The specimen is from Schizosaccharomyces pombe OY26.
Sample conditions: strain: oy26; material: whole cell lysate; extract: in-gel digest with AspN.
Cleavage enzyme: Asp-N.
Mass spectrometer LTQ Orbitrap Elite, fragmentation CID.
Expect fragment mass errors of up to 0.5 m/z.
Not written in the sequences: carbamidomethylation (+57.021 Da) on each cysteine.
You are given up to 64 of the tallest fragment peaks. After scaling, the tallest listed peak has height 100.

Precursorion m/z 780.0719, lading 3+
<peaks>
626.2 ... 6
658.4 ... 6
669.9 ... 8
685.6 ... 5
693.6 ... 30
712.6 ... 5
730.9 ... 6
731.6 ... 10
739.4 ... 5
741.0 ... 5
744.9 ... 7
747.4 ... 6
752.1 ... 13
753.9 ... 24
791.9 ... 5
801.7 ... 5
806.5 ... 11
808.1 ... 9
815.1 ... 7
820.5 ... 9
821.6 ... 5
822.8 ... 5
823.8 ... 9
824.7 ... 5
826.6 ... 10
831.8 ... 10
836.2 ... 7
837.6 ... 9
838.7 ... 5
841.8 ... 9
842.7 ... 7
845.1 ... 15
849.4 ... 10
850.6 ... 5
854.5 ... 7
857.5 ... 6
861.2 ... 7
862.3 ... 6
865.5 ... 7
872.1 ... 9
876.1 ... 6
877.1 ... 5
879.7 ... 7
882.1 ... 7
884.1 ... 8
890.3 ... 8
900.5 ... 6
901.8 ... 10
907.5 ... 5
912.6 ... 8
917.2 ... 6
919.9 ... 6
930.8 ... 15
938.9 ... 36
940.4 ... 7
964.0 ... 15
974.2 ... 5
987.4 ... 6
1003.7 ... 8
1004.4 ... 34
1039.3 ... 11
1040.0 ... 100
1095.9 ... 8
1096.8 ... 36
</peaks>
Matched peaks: 669.9 [b17+++], 693.6 [b18+++ or b6], 820.5 [y7], 821.6 [y7 isotope], 823.8 [y14++], 930.8 [y16++], 938.9 [b16++], 1004.4 [b17++], 1040.0 [b18++], 1095.9 [b19++]
First choice: DSYITLPERKTDVPFLMAIE (confidence 99%)
Elemental formula: C106H168N24O33S; Theoretical neutral mass: 2337.1926 Da; Mass error: +0.5 ppm; Share of listed intensity explained: 37%; Bond coverage: 7 of 19; Source protein: Elongation factor Tu, mitochondrial (tuf1, Q9Y700); Order not fixed by the main ion series: D1-I4, T5-L6, P7-V13, P14-L16